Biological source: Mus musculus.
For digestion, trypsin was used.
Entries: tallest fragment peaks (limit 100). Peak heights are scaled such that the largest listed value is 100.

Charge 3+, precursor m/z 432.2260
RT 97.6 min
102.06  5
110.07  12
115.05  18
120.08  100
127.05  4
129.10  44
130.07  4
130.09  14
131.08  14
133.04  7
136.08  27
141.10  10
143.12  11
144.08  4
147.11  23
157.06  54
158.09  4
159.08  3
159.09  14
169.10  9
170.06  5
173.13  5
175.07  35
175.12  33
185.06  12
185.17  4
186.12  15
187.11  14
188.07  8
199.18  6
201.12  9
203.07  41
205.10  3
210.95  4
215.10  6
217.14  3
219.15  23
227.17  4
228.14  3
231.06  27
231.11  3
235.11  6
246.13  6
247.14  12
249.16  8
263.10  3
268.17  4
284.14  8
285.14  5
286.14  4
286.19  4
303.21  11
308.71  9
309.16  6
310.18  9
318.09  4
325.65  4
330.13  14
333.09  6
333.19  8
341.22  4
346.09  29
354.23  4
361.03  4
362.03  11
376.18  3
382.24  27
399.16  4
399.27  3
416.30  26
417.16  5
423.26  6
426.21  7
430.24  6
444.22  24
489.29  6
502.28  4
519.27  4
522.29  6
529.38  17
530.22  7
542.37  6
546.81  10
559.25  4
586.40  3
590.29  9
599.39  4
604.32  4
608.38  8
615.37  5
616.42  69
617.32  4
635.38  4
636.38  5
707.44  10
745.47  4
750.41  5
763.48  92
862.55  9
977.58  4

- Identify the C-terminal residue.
  That is arginine (R).

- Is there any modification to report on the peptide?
  None.

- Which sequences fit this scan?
  1) SDDDVFSIIKR, 99%

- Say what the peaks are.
  175.12 = y1, 303.21 = y2, 416.30 = y3, 529.38 = y4, 616.42 = y5, 308.71 = y5^2, 763.48 = y6, 382.24 = y6^2, 862.55 = y7, 977.58 = y8, 489.29 = y8^2, 546.81 = y9^2, 604.32 = y10^2, 203.07 = b2, 318.09 = b3, 158.09 = y1-17, 286.19 = y2-17, 399.27 = y3-17, 599.39 = y5-17, 745.47 = y6-18, 423.26 = y7-17^2, 185.06 = b2-18, 175.07 = a2, 173.13 = internal-SI-28, 187.11 = internal-DV-28, 199.18 = internal-II-28, 201.12 = internal-SI, 215.10 = internal-DV, 219.15 = internal-VF-28, 227.17 = internal-II, 231.06 = internal-DD, 235.11 = internal-FS, 247.14 = internal-VF, 330.13 = internal-DDV, 346.09 = internal-DDD, 120.08 = F immonium

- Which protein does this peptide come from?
  GTPase IMAP family member 8 (Gimap8, Q75N62), residues 377 to 387.